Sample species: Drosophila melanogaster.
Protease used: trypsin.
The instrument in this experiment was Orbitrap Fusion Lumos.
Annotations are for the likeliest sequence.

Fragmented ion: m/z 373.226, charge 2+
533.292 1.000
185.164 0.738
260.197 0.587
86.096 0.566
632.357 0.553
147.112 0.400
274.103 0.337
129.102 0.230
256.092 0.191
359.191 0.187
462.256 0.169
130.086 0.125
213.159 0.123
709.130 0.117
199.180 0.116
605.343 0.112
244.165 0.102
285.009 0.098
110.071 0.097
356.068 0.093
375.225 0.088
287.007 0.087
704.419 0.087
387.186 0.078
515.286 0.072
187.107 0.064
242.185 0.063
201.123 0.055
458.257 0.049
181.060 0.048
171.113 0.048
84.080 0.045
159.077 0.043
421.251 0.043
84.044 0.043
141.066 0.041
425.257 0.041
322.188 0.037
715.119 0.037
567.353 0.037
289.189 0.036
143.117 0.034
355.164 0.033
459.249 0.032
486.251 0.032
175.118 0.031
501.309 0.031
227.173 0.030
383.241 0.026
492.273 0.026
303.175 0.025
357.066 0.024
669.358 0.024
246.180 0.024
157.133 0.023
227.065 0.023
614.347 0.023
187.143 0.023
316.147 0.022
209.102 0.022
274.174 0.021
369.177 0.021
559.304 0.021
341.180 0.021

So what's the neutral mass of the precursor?
Taking the proton mass 1.00728 off the m/z and then multiplying by 2 gives 744.437 Da.

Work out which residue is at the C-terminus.
The residue is lysine (K).

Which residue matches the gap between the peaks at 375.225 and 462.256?
With a residue mass of 87.032, serine (S) matches the gap of 87.031.

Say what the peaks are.
y1 +K = 147.112, y2 +I = 260.197, y3 +D = 375.225, y4 +S = 462.256, y5 +A = 533.292, y6 +V = 632.357, b2 +IV = 213.159, b5 +ASD = 486.251, y1-H2O = 129.102, y1-NH3 = 130.086, y2-H2O = 242.185, y5-H2O = 515.286, y6-H2O = 614.347, a2 = 185.164, a5 = 458.257, internal-AS-H2O = 141.066, internal-VA-CO = 143.117, internal-AS = 159.077, internal-VA = 171.113, internal-ASD-H2O = 256.092, internal-ASD = 274.103, internal-SDI = 316.147, internal-ASDI = 387.186, Imm-K-NH3 = 84.080, Imm-L/I = 86.096

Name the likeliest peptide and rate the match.
IVASDIK
Chance of being right: 99%